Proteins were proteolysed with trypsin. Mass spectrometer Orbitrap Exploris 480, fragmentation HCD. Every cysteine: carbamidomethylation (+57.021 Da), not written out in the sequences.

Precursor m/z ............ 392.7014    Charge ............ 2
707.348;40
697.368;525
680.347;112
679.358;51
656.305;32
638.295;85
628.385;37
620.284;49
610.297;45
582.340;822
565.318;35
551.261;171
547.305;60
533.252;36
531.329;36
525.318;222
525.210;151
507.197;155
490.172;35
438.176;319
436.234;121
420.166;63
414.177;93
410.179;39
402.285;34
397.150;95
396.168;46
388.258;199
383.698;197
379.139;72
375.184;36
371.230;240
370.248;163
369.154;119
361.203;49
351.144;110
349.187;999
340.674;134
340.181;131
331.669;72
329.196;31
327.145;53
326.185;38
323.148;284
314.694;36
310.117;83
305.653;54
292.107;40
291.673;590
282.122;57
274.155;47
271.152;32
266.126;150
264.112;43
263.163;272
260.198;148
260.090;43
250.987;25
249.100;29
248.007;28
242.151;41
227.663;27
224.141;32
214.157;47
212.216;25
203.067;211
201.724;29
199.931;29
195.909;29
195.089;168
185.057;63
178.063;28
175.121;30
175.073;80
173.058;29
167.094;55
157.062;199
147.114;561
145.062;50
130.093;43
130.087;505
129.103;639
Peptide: GDSHQLK, probability 0.95
PTMs: none
Chemical formula: C32H53N11O12
Theoretical neutral mass: 783.3875 Da
Intensity explained: 37%
Backbone bonds with an ion: 5 of 6
Neutral mass: 783.388 Da
Stretches of unproven order: G1-D2
Peak annotations: y_1+ +K at 147.11, y_2+ +L at 260.20, y_3+ +Q at 388.26, y_4+ +H at 525.32, y_4++ at 263.16, b_2+ +GD at 173.06, b_3+ +S at 260.09, b_4+ +H at 397.15, b_5+ +Q at 525.21, b_6+ +L at 638.30, y_1-H2O+ at 129.10, y_1-NH3+ at 130.09, y_3-H2O+ at 370.25, y_3-NH3+ at 371.23, b_4-H2O+ at 379.14, b_5-H2O+ at 507.20, b_6-H2O+ at 620.28, a_2+ at 145.06, a_4+ at 369.15, a_6+ at 610.30, precursor-H2O++ at 383.70